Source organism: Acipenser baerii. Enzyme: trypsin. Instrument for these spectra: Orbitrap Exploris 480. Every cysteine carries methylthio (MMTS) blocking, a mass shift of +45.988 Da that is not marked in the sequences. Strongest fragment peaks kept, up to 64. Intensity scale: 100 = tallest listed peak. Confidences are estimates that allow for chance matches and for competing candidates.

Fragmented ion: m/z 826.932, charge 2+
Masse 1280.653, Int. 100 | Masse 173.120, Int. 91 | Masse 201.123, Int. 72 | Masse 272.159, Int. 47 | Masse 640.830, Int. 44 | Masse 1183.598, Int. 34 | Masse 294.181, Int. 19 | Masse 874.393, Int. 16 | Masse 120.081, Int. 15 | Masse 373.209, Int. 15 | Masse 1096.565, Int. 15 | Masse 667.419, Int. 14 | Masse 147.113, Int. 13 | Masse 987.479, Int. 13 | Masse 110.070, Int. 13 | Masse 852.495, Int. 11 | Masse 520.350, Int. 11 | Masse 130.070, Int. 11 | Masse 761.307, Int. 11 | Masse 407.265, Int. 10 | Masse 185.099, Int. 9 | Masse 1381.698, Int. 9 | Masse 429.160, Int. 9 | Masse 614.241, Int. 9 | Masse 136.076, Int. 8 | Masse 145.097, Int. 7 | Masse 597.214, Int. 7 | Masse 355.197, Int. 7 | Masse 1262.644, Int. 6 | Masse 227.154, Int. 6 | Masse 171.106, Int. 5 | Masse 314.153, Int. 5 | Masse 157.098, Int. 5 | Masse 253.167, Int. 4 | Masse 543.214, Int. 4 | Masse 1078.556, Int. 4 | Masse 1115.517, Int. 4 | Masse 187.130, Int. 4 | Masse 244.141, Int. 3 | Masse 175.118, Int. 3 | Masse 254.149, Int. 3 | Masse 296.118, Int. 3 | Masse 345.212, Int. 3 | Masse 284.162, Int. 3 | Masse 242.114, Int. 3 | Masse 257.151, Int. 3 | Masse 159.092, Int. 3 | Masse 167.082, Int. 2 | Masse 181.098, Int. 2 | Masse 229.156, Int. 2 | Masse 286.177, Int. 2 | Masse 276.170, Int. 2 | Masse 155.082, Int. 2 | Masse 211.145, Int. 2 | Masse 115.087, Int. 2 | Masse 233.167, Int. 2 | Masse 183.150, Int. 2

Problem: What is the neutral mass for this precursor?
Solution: The m/z less the proton mass (1.00728), all multiplied by 2, is 1651.849 Da.

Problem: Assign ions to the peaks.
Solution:
- 147.11: y(1)+ +K
- 294.18: y(2)+ +F
- 407.27: y(3)+ +L
- 520.35: y(4)+ +L
- 667.42: y(5)+ +F
- 852.50: y(7)+ +NA
- 1096.57: y(9)+ +ED
- 1183.60: y(10)+ +S
- 1280.65: y(11)+ +P
- 640.83: y(11)++
- 1381.70: y(12)+ +T
- 201.12: b(2)+ +SL
- 272.16: b(3)+ +A
- 373.21: b(4)+ +T
- 276.17: y(2)-H2O+
- 1078.56: y(9)-H2O+
- 1262.64: y(11)-H2O+
- 254.15: b(3)-H2O+
- 355.20: b(4)-H2O+
- 345.21: a(4)+
- 286.18: int LAT
- 429.16: int PSED
- 614.24: int PSEDNA
- 120.08: imm. F

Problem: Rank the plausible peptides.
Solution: SLATPSEDNAFLLFK - very high